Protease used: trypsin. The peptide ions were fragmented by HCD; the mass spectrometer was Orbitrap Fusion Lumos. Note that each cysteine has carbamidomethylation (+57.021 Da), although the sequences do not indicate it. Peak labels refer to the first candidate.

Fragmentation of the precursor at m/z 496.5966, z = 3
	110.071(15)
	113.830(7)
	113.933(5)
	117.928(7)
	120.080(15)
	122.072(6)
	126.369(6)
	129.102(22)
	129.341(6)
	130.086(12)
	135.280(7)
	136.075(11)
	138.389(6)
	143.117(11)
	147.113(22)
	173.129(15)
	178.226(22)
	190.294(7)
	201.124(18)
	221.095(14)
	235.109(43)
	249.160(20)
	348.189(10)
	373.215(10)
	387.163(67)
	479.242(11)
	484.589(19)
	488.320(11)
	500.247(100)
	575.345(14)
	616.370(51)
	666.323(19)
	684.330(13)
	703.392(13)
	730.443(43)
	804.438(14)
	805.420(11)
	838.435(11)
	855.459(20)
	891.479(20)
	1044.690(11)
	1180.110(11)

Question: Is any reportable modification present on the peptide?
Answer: No, none.

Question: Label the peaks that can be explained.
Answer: y_1-H2O = 129.102, y_1-NH3 = 130.086, y_1 = 147.113, b_3 = 387.163, b_4 = 500.247, y_5 = 575.345, b_6-H2O = 666.323, b_6 = 684.330, y_6 = 703.392, y_7 = 804.438, y_8 = 891.479

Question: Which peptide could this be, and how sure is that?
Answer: RDDIPSTQESLVK
Assignment confidence: 99%
Not ruled out: none in contention

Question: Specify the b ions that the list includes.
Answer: b3, b4 and b6.

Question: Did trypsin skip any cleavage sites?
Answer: Total missed: 1 (after R1).

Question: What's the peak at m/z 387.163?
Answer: m/z 387.163 is due to b_3, that is, the first 3 residues (RDD), charge 1+.

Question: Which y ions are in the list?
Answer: y1, y5, y6, y7 and y8.